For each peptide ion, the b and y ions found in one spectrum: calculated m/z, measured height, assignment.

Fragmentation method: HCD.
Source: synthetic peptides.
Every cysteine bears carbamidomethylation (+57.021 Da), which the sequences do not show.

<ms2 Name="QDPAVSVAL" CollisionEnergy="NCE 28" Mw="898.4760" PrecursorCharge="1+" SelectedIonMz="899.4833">
<moz>203.139 244.093 302.207 341.146 389.239 412.183 488.308 511.251 598.283 656.398 697.352 768.389</moz>
<RelativeIntensity>4 19 2 6 3 52 3 100 37 48 45 39</RelativeIntensity>
<assignment>"y2" "b2" "y3" "b3" "y4" "b4" "y5" "b5" "b6" "y7" "b7" "b8"</assignment>
</ms2>

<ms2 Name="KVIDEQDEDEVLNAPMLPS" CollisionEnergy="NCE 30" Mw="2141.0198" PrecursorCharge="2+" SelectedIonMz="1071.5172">
<moz>106.050 203.103 228.171 316.187 341.255 456.282 536.743 544.280 585.324 601.265 615.317 650.799 707.341 713.383 764.362 799.881 828.410 842.444 848.407 913.927 957.452 1072.479 1201.522 1300.590 1413.674 1527.717 1598.754</moz>
<RelativeIntensity>1 100 1 19 5 4 1 30 3 9 6 10 6 3 7 43 5 1 4 1 3 10 11 16 6 2 3</RelativeIntensity>
<assignment>"y1" "y2" "b2" "y3" "b3" "b4" "b9++" "y5" "b5" "b10++" "y6" "b11++" "b12++" "b6" "b13++" "b14++" "b7" "y8" "b15++" "b16++" "b8" "b9" "b10" "b11" "b12" "b13" "b14"</assignment>
</ms2>

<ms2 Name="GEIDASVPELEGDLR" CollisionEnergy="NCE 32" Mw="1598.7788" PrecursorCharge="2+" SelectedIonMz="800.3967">
<moz>175.119 187.071 288.203 300.155 415.182 460.251 464.740 486.219 573.251 589.294 672.320 702.378 831.421 928.473 1027.542 1114.574 1185.611 1300.638 1413.722</moz>
<RelativeIntensity>2 8 17 5 3 4 2 2 2 2 1 5 2 100 10 16 6 7 1</RelativeIntensity>
<assignment>"y1" "b2" "y2" "b3" "b4" "y4" "y8++" "b5" "b6" "y5" "b7" "y6" "y7" "y8" "y9" "y10" "y11" "y12" "y13"</assignment>
</ms2>

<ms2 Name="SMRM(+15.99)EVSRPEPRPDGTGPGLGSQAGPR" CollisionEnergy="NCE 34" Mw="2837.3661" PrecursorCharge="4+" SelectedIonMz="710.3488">
<moz>175.119 272.172 329.193 375.181 400.230 470.254 497.234 508.262 528.289 562.268 610.282 615.321 633.965 635.313 651.259 668.012 672.342 683.839 685.323 730.045 773.060 785.426 810.416 842.448 856.408 888.759 923.464 939.501 1154.591</moz>
<RelativeIntensity>12 3 18 11 16 28 23 6 10 79 48 18 7 14 13 8 90 41 16 33 8 14 100 25 12 10 44 20 48</RelativeIntensity>
<assignment>"y1" "y2" "y3" "b3" "y4" "y10++" "b8++" "y16+++" "y5" "b14+++" "b10++" "y6" "b17+++" "y14++" "b5" "y20+++" "y7" "y15++" "b19+++" "y22+++" "y23+++" "y8" "y17++" "y9" "b25+++" "b26+++" "y19++" "y10" "y13"</assignment>
</ms2>

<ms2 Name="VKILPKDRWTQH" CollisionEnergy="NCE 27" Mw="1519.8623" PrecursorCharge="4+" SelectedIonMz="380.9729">
<moz>156.077 228.171 284.135 340.247 341.255 356.518 364.185 385.183 394.212 421.699 431.907 454.339 455.938 474.605 485.746 534.273 571.262 590.815 647.357 727.363 842.390 970.485 1067.538</moz>
<RelativeIntensity>30 4 1 1 3 17 2 2 4 9 9 2 1 51 12 100 1 37 16 2 3 2 3</RelativeIntensity>
<assignment>"y1" "b2" "y2" "b6++" "b3" "y8+++" "y5++" "y3" "y9+++" "y6++" "y10+++" "b4" "b11+++" "y11+++" "y7++" "y8++" "y4" "y9++" "y10++" "y5" "y6" "y7" "y8"</assignment>
</ms2>

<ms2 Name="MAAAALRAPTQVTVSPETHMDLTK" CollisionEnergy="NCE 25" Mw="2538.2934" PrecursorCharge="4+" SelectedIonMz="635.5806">
<moz>147.113 203.085 248.160 274.122 345.159 361.245 416.196 423.213 476.271 529.268 529.280 536.261 579.777 595.301 607.312 629.311 641.850 671.014 679.835 708.709 729.369 732.388 744.371 756.067 756.419 779.746 793.398 798.403 803.425 845.419 898.472 1071.514 1158.546 1257.614 1358.662</moz>
<RelativeIntensity>18 68 8 52 21 6 7 6 8 9 9 36 42 13 10 29 5 11 31 30 27 62 7 50 80 100 9 12 53 8 6 32 28 8 8</RelativeIntensity>
<assignment>"y1" "b2" "y2" "b3" "b4" "y3" "b5" "y7++" "y4" "y14+++" "b6" "y9++" "y10++" "y16+++" "y5" "y11++" "b13++" "y18+++" "y12++" "y19+++" "y13++" "y20+++" "y6" "y21+++" "b8" "y22+++" "y14++" "b23+++" "y23+++" "y7" "b18++" "y9" "y10" "y11" "y12"</assignment>
</ms2>

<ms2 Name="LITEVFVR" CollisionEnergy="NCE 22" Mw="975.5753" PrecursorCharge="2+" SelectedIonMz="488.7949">
<moz>175.119 227.175 274.187 328.223 375.711 421.256 432.253 457.266 520.324 556.334 649.367 703.403 750.414 863.499</moz>
<RelativeIntensity>2 30 1 3 10 6 2 2 9 1 8 1 100 4</RelativeIntensity>
<assignment>"y1" "b2" "y2" "b3" "y6++" "y3" "y7++" "b4" "y4" "b5" "y5" "b6" "y6" "y7"</assignment>
</ms2>

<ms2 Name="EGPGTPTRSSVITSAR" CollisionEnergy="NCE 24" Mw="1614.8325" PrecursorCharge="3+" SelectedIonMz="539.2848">
<moz>175.119 187.071 217.622 246.156 274.164 323.698 333.188 341.146 434.236 442.193 485.733 488.780 535.267 547.320 587.831 591.809 638.354 646.388 666.865 715.392 733.420 743.902 820.452 970.459 1069.527</moz>
<RelativeIntensity>1 1 1 1 3 1 3 1 15 2 1 1 1 16 100 1 7 4 8 6 1 1 1 1 1</RelativeIntensity>
<assignment>"y1" "b2" "y4++" "y2" "y5++" "y6++" "y3" "b4" "y4" "b5" "b10++" "y9++" "b11++" "y5" "y11++" "b12++" "y12++" "y6" "y13++" "y14++" "y7" "y15++" "y8" "b10" "b11"</assignment>
</ms2>

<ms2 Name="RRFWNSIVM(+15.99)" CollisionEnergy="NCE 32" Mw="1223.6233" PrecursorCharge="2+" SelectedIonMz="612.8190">
<moz>166.053 265.122 313.210 380.704 424.220 465.238 480.762 530.296 646.357 760.400 847.432 960.516 1059.585</moz>
<RelativeIntensity>83 42 6 10 65 3 86 100 3 3 5 13 7</RelativeIntensity>
<assignment>"y1" "y2" "b2" "b5++" "b6++" "y4" "b7++" "b8++" "b4" "b5" "b6" "b7" "b8"</assignment>
</ms2>

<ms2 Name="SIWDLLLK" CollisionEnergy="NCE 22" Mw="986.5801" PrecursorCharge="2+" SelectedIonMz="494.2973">
<moz>147.113 201.123 260.197 373.281 387.203 394.239 450.781 486.365 502.230 601.392 615.314 728.398 787.471 841.482 900.555</moz>
<RelativeIntensity>2 36 2 1 1 10 3 2 1 7 1 1 100 1 1</RelativeIntensity>
<assignment>"y1" "b2" "y2" "y3" "b3" "y6++" "y7++" "y4" "b4" "y5" "b5" "b6" "y6" "b7" "y7"</assignment>
</ms2>

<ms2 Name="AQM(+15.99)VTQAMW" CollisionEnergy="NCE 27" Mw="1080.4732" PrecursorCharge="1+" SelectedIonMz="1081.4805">
<moz>200.103 205.097 336.138 347.138 407.175 446.207 535.233 547.254 636.281 675.313 735.349 746.350 877.391 882.385</moz>
<RelativeIntensity>24 9 12 75 6 47 10 49 12 27 3 100 37 2</RelativeIntensity>
<assignment>"b2" "y1" "y2" "b3" "y3" "b4" "y4" "b5" "y5" "b6" "y6" "b7" "b8" "y7"</assignment>
</ms2>

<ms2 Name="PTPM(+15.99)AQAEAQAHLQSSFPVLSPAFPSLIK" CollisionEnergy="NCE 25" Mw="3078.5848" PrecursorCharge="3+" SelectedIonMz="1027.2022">
<moz>147.113 199.108 514.233 557.366 625.285 634.884 642.292 681.827 745.856 789.372 832.888 872.524 906.423 959.556 1004.483 1061.025 1072.640 1104.541 1119.618 1219.658 1268.761 1415.830</moz>
<RelativeIntensity>4 8 5 32 12 26 5 19 15 18 15 48 38 31 16 8 18 9 6 15 100 14</RelativeIntensity>
<assignment>"y1" "b2" "b5" "y5" "b12++" "y12++" "b6" "b13++" "b14++" "b15++" "b16++" "y8" "b17++" "y9" "b19++" "b20++" "y10" "b21++" "y21++" "y23++" "y12" "y13"</assignment>
</ms2>

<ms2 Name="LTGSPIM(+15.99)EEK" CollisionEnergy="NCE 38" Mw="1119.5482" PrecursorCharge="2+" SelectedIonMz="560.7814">
<moz>147.113 215.139 276.155 359.193 381.689 405.198 552.233 762.370 906.424 1007.471</moz>
<RelativeIntensity>100 36 12 6 20 11 19 46 33 14</RelativeIntensity>
<assignment>"y1" "b2" "y2" "b4" "y6++" "y3" "y4" "y6" "y8" "y9"</assignment>
</ms2>

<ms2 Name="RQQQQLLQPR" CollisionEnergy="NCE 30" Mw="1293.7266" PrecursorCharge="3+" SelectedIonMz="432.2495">
<moz>175.119 207.116 271.146 272.172 285.167 335.175 391.717 400.230 413.226 513.314 541.284 626.398 669.343 754.457 782.427</moz>
<RelativeIntensity>13 6 24 42 24 23 6 39 34 100 33 51 41 17 11</RelativeIntensity>
<assignment>"y1" "b3++" "b4++" "y2" "b2" "b5++" "b6++" "y3" "b3" "y4" "b4" "y5" "b5" "y6" "b6"</assignment>
</ms2>